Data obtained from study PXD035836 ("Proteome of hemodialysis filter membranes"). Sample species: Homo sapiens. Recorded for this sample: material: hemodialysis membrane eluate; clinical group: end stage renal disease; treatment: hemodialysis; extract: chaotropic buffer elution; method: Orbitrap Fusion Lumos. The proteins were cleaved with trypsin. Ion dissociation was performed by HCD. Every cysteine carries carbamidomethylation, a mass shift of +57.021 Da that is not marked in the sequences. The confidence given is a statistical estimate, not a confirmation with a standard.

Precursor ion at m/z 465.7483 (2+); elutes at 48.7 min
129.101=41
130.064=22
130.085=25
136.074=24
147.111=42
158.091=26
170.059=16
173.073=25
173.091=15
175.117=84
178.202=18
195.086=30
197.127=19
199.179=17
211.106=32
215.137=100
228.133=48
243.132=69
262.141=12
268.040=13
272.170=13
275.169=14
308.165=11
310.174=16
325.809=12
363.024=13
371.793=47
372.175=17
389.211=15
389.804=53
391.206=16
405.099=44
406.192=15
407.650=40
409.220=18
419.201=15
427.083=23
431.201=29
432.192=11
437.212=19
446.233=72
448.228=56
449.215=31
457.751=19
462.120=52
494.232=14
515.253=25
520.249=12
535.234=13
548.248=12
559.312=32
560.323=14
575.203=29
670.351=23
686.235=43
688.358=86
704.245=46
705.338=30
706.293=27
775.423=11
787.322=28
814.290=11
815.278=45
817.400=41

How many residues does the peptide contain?
9 residues long.

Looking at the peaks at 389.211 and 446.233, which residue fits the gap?
Gap of 57.022 observed, consistent with residue mass 57.021 for glycine (G).

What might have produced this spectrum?
LEEIGGGQK [very strong]

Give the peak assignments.
a2+	215.137
y7+	688.358
y5+	446.233
b2+	243.132
internal IGG	228.133
y1+	147.111
y1-H2O+	129.101
y8+	817.400
y6+	559.312
y1-NH3+	130.085
y7-H2O+	670.351
b3+	372.175
y4+	389.211
y2+	275.169